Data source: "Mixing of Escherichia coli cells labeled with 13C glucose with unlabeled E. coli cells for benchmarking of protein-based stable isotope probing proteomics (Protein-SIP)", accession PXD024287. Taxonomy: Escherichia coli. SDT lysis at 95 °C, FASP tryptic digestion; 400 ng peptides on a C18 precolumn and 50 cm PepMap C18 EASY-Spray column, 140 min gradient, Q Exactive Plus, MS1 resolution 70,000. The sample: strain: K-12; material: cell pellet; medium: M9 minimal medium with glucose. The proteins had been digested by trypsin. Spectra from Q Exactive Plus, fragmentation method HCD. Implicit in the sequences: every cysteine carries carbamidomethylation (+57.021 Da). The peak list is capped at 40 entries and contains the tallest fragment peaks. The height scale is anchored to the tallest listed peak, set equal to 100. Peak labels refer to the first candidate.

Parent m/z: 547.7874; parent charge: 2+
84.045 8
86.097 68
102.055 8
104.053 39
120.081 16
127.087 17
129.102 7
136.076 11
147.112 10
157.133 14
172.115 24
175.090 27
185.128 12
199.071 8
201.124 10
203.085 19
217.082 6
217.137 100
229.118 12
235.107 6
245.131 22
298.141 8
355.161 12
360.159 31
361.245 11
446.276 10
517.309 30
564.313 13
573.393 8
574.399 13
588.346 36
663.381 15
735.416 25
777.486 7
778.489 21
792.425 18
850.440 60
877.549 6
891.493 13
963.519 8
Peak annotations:
446.276  y4
517.309  y5
588.346  y6
735.416  y7
850.440  y8
963.519  y9
245.131  b2
360.159  b3
217.137  a2
201.124  int. LD-CO
229.118  int. LD
86.097  immonium L/I
104.053  immonium M
120.081  immonium F
Proposed peptide: MLDFAATLRG
ID confidence: firm, 99%
Could also be: none
Explained intensity: 59%; Cleavages seen: 6 of 9; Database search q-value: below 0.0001; Protein: Quinolinate synthase (nadA, Q8X963); Location: 338-347; Stretches of unproven order: T7-G10